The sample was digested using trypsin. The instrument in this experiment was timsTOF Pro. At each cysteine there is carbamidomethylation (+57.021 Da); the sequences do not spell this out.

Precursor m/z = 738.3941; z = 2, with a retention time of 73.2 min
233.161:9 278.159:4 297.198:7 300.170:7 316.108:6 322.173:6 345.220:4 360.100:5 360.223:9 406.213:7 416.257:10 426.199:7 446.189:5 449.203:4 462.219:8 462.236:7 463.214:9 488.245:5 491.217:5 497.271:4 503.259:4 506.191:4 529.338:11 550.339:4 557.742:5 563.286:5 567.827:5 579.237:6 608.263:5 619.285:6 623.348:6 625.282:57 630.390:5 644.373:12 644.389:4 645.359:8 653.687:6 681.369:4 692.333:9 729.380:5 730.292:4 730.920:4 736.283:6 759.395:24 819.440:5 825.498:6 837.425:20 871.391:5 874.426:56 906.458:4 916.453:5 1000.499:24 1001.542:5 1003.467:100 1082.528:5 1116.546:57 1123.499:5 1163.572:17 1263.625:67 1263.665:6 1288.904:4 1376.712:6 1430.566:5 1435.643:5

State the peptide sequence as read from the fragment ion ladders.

With m/z 738.3941 and charge 2+, the precursor has a neutral mass of 1474.774 Da.

With water plus a proton (19.018) as the starting point, the y ladder from the C-terminus reads:
y 345.220: +326.202 = a gap, left open
y 416.257: +71.037 = A
y 529.338: +113.081 = L/I
y 644.373: +115.035 = D
y 759.395: +115.022 = D
y 874.426: +115.031 = D
y 1003.467: +129.041 = E
y 1116.546: +113.079 = L/I
y 1263.625: +147.079 = F
y 1376.712: +113.087 = L/I
Difference between MH+ and the last y ion: 99.07 = V

From these steps alone: VLFLEDDDLA<gap 326.202>. Mass does not tell L from I, so L stands for either.

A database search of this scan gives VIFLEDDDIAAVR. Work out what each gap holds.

The gap of 326.202 is AVR, calculated 326.207.
The whole peptide comes to 1474.767 Da, against 1474.774 measured.

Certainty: 99%
Labelled peaks:
  345.220 y3
  416.257 y4
  529.338 y5
  644.373 y6
  759.395 y7
  874.426 y8
  1003.467 y9
  1116.546 y10
  1263.625 y11
  1376.712 y12
  360.223 b3
  729.380 prec-H2O²⁺
  360.100 EDD internal
Probably co-isolated: LVVYYVLYGEEK [z=2] - y4 462.219, y5 625.282, y7 837.425, y8 1000.499